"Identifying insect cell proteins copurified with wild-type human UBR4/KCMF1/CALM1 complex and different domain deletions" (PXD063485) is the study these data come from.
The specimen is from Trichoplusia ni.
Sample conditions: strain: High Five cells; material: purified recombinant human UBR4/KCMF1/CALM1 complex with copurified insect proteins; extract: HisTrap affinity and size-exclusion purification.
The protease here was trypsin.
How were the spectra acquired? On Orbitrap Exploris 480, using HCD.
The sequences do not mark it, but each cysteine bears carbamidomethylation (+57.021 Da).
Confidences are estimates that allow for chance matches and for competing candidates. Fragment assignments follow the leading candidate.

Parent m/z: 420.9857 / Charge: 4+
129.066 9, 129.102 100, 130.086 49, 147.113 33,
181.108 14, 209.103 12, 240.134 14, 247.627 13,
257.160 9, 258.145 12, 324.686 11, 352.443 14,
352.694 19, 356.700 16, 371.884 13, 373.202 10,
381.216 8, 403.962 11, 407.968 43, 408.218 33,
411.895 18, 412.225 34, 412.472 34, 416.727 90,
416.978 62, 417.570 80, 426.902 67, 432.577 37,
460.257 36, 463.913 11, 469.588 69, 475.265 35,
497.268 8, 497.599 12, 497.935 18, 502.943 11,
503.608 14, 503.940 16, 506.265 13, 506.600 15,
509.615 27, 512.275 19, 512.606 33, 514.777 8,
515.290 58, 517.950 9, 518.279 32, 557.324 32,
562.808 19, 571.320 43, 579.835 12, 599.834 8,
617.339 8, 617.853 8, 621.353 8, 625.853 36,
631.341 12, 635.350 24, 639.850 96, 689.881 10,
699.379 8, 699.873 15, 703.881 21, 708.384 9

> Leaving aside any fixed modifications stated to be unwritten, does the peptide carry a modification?
The answer is no.

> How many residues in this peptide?
Residue count: 13.

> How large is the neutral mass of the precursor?
Computed: 1679.914 Da. Method: (m/z − 1.00728) × 4.

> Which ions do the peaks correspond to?
147.113: y1
515.290: y12^3+
209.103: b2
247.627: b4^2+
514.777: b8^2+
571.320: b9^2+
381.216: b9^3+
639.850: b10^2+
426.902: b10^3+
703.881: b11^2+
469.588: b11^3+
512.275: b12^3+
129.102: y1-18
130.086: y1-17
257.160: y2-18
258.145: y2-17
506.265: b8-17^2+
562.808: b9-17^2+
631.341: b10-17^2+
181.108: a2
416.727: prec-17^4+
416.978: prec-17^4+ iso1
512.606: b12^3+ iso1

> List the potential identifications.
HAERIHRQLHQQK, 0.98

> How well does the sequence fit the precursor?
Using the theoretical m/z of 420.9843, one obtains an error of +3.4 ppm.

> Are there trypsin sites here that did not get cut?
Number missed: 2, directly after R4 and R7.